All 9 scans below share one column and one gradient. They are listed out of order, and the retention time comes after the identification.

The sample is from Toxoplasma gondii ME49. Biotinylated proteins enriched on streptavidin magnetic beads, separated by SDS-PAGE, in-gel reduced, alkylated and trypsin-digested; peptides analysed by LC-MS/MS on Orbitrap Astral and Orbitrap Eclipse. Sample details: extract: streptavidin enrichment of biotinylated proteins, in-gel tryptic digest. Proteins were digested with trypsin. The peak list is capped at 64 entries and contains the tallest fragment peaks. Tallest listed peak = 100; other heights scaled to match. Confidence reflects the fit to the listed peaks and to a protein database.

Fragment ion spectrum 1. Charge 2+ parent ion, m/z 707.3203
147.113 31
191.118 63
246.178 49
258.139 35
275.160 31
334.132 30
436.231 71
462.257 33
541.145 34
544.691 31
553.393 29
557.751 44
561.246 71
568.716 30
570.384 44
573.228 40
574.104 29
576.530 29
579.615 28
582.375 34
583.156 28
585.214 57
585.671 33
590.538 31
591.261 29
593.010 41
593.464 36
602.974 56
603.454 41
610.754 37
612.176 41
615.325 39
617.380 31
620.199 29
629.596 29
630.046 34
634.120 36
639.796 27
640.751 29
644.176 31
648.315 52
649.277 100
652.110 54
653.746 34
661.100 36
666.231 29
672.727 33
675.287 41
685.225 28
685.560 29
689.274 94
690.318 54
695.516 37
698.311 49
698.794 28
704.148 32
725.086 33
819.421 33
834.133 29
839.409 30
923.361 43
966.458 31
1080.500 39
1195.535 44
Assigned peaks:
* 147.113 = y1
* 191.118 = a2
* 462.257 = y4
* 698.311 = precursor-18^2+
* 819.421 = y8
* 966.458 = y9
* 1080.500 = y10
* 1195.535 = y11
Likeliest peptide: AFDNM[Oxidation]GNSVTDVK
Posterior probability: 0.99
Recorded at 25.2 min

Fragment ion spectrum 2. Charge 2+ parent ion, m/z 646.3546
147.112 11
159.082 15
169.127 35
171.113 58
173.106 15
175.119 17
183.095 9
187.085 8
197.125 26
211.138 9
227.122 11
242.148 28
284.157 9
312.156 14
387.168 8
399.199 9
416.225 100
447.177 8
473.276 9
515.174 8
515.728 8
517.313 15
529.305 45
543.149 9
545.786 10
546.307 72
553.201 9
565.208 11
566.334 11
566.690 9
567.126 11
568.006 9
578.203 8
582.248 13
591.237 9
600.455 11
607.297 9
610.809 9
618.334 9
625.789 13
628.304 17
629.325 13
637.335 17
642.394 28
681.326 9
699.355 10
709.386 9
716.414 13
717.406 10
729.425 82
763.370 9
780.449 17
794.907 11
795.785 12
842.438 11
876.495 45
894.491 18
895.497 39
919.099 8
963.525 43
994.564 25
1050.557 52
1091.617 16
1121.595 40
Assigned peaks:
* 171.113 = b2
* 175.119 = y1
* 242.148 = b3
* 399.199 = y4-17
* 416.225 = y4
* 529.305 = y5
* 642.394 = y6
* 729.425 = y7
* 963.525 = y9
* 1050.557 = y10
* 1121.595 = y11
Likeliest peptide: VAASSFSLLPSGR
Posterior probability: 0.99
Recorded at 51.6 min

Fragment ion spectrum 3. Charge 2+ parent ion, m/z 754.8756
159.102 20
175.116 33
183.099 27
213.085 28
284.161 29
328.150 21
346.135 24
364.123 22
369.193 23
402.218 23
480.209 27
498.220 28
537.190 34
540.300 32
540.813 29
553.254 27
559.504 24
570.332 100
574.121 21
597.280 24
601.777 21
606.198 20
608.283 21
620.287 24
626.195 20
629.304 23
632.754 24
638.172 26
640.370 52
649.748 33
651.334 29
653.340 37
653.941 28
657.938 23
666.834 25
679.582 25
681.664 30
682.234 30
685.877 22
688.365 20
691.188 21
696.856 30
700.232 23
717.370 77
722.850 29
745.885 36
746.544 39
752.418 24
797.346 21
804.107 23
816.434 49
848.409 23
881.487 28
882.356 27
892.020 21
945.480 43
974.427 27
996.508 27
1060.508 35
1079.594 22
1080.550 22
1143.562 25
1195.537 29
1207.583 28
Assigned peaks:
* 175.116 = y1
* 284.161 = b3-18
* 570.332 = y5
* 717.370 = y6
* 816.434 = y7
* 881.487 = y8-64
* 945.480 = y8
* 996.508 = y9-64
* 1060.508 = y9
* 1207.583 = y10
Likeliest peptide: ISTFDEVM[Oxidation]PALNR
Posterior probability: 0.99
Recorded at 46.5 min

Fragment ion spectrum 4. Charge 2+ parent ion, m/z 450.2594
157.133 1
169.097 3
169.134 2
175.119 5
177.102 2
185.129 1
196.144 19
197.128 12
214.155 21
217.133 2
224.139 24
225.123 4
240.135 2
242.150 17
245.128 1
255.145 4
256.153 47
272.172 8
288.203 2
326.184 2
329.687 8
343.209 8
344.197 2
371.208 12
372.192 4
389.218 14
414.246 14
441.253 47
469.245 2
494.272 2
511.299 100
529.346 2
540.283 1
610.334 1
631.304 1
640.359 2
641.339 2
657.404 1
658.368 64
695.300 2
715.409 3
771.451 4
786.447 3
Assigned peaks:
* 169.097 = int(PA)
* 175.119 = y1
* 214.155 = a2
* 217.133 = int(FP-28)
* 224.139 = b2-18
* 225.123 = b2-17
* 240.135 = int(PAA)
* 242.150 = b2
* 245.128 = int(FP)
* 255.145 = y2-17
* 256.153 = y5^2+
* 272.172 = y2
* 326.184 = y3-17
* 329.687 = y6^2+
* 343.209 = y3
* 371.208 = b3-18
* 372.192 = b3-17
* 389.218 = b3
* 414.246 = y4
* 441.253 = precursor-18^2+
* 469.245 = b4-17
* 494.272 = y5-17
* 511.299 = y5
* 540.283 = b5-17
* 610.334 = b6-18
* 641.339 = y6-17
* 658.368 = y6
* 771.451 = y7
Likeliest peptide: QLFPAAPR
Posterior probability: 0.99
Recorded at 34.3 min

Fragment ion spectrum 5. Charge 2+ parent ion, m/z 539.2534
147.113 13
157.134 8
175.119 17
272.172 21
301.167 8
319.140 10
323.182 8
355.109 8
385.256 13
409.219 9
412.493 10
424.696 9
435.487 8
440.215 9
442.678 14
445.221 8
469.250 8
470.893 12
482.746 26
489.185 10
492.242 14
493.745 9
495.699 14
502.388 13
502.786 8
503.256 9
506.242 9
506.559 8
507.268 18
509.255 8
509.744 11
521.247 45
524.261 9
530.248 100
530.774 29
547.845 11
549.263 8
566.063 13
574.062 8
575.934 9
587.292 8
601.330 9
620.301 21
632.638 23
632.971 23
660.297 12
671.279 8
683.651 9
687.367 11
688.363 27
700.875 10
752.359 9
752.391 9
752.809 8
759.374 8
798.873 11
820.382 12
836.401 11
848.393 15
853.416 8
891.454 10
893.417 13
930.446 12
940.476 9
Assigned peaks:
* 175.119 = y1
* 272.172 = y2
* 301.167 = y5^2+
* 385.256 = y3
* 424.696 = y7^2+
* 530.248 = precursor-18^2+
* 601.330 = y5
* 688.363 = y6
* 848.393 = y7
Likeliest peptide: QTC[Carbamidomethyl]SSEIPR
Posterior probability: 0.99
Recorded at 13.3 min

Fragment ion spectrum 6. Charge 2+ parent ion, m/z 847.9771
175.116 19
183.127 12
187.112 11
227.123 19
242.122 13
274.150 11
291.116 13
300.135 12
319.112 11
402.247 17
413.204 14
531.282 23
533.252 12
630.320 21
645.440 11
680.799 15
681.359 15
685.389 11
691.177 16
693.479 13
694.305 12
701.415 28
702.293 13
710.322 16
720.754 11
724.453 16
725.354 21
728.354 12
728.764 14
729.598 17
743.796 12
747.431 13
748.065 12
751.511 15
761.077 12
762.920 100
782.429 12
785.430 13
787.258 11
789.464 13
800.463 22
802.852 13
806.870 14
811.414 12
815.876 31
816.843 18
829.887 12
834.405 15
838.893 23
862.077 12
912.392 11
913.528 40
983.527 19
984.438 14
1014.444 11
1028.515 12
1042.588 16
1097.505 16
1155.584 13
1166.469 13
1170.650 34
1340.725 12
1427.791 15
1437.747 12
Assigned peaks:
* 175.116 = y1
* 402.247 = y3
* 531.282 = y4
* 762.920 = y14^2+
* 800.463 = y7
* 1042.588 = y9
* 1170.650 = y10
* 1427.791 = y13
Likeliest peptide: GLPSGLQEIVAVEQVR
Posterior probability: 0.99
Recorded at 71.1 min

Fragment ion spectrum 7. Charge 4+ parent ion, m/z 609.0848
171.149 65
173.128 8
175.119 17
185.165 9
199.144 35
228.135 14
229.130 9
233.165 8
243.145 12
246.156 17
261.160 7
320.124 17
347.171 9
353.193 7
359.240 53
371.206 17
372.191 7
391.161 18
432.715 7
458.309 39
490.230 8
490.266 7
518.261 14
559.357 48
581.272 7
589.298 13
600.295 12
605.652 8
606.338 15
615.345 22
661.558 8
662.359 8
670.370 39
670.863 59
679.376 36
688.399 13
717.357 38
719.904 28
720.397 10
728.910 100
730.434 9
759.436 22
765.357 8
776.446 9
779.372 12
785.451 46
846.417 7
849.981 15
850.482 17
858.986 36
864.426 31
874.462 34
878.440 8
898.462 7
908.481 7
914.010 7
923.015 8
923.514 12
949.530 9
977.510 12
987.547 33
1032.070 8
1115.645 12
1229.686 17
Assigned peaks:
* 171.149 = a2
* 175.119 = y1
* 199.144 = b2
* 228.135 = int(VQ)
* 229.130 = y2-17
* 233.165 = int(FL-28)
* 243.145 = int(NK)
* 246.156 = y2
* 261.160 = int(FL)
* 320.124 = int(GDF)
* 347.171 = int(FAQ)
* 359.240 = y3
* 371.206 = int(QNK)
* 391.161 = int(GDFA)
* 458.309 = y4
* 490.266 = a5
* 518.261 = b5
* 559.357 = y5
* 589.298 = b6
* 606.338 = y11-18^2+
* 615.345 = y11^2+
* 670.370 = y12-18^2+
* 670.863 = y12-17^2+
* 679.376 = y12^2+
* 688.399 = y6
* 717.357 = b7
* 719.904 = y13-18^2+
* 720.397 = y13-17^2+
* 728.910 = y13^2+
* 759.436 = y7
* 776.446 = y14-18^2+
* 785.451 = y14^2+
* 846.417 = b8-18
* 849.981 = y15-18^2+
* 850.482 = y15-18^2+ isotope
* 858.986 = y15^2+
* 864.426 = b8
* 874.462 = y8
* 914.010 = y16-18^2+
* 923.015 = y16^2+
* 923.514 = y16^2+ isotope
* 949.530 = y17-18^2+
* 977.510 = b9
* 987.547 = y9
* 1032.070 = y18^2+
* 1115.645 = y10
* 1229.686 = y11
Likeliest peptide: VVGDFAQFLVQNKLDAETVLAR
Posterior probability: 0.99
Recorded at 80.3 min

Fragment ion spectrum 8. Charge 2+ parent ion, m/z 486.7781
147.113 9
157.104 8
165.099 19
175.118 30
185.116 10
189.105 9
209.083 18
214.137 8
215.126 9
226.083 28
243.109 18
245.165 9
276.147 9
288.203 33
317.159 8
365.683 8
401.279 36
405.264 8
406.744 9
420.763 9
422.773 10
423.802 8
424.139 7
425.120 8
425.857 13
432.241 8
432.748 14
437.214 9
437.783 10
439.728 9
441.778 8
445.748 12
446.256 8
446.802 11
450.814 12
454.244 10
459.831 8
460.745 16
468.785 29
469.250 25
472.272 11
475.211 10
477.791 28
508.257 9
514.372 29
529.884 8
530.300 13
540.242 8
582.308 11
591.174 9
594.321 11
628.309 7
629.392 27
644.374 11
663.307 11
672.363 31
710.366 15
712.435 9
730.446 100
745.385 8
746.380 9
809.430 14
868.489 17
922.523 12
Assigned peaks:
* 175.118 = y1
* 226.083 = b2-17
* 243.109 = b2
* 288.203 = y2
* 514.372 = y4
* 629.392 = y5
* 712.435 = y6-18
* 730.446 = y6
Likeliest peptide: NQTDLILR
Posterior probability: 0.99
Recorded at 32.1 min

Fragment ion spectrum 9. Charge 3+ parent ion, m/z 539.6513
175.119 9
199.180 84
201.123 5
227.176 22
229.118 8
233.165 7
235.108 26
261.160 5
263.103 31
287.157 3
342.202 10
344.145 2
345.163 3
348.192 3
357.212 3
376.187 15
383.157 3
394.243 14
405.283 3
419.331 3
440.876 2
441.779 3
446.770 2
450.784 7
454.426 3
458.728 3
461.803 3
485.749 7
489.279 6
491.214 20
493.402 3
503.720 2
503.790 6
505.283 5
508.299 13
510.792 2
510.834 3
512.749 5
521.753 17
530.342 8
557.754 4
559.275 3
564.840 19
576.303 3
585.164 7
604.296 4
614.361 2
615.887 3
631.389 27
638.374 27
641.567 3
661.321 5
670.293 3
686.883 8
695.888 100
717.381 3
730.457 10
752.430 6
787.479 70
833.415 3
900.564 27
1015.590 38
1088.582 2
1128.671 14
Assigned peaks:
* 175.119 = y1
* 199.180 = a2
* 201.123 = int(VT)
* 227.176 = b2
* 229.118 = int(ID)
* 233.165 = int(FL-28)
* 235.108 = int(DF-28)
* 261.160 = int(FL)
* 263.103 = int(DF)
* 342.202 = b3
* 376.187 = int(IDF)
* 394.243 = y7^2+
* 441.779 = y8-18^2+
* 450.784 = y8^2+
* 491.214 = int(DFLD)
* 508.299 = y9^2+
* 530.342 = y4
* 564.840 = y10^2+
* 614.361 = y5-17
* 631.389 = y5
* 638.374 = y11^2+
* 686.883 = y12-18^2+
* 695.888 = y12^2+
* 717.381 = b6
* 730.457 = y6
* 752.430 = y13^2+
* 787.479 = y7
* 900.564 = y8
* 1015.590 = y9
* 1128.671 = y10
Likeliest peptide: LIDFLDLGVTNLKR
Posterior probability: 0.99
Recorded at 74.6 min